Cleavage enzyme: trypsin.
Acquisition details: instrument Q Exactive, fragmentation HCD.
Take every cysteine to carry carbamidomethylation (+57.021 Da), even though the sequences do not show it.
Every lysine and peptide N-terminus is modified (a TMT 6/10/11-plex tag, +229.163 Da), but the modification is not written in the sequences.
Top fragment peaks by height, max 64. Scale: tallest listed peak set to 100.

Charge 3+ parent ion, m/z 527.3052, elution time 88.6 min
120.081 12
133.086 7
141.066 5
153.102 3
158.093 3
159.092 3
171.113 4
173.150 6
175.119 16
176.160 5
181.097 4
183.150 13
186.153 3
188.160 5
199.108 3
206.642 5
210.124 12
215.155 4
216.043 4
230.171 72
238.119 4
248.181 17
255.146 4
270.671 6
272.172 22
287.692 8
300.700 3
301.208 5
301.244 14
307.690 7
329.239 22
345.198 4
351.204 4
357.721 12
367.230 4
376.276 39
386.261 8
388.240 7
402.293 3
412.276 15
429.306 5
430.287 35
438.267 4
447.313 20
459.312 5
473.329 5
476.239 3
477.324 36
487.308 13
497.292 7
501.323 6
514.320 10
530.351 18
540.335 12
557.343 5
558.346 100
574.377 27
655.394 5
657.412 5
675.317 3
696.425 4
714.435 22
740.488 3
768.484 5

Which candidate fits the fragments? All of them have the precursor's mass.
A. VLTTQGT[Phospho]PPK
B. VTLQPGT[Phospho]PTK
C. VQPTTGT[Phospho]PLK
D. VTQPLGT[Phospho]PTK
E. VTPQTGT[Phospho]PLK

Answer: D
Matched b and y ions: 3 for A, 7 for B, 3 for C, 9 for D and 4 for E.

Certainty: 90%
Peak assignments: 171.113 -> int. LG; 181.097 -> int. PT-H2O; 199.108 -> int. PT; 230.171 -> intact tag; 287.692 -> y(3)^2; 301.244 -> a(1); 329.239 -> b(1); 357.721 -> y(5)-H3PO4^2; 376.276 -> y(1); 402.293 -> a(2); 412.276 -> b(2)-H2O; 430.287 -> b(2); 459.312 -> y(2)-H2O; 477.324 -> y(2); 530.351 -> a(3); 540.335 -> b(3)-H2O; 558.346 -> b(3); 574.377 -> y(3); 655.394 -> b(4); 657.412 -> y(4)-H3PO4; 714.435 -> y(5)-H3PO4; 740.488 -> a(5); 768.484 -> b(5)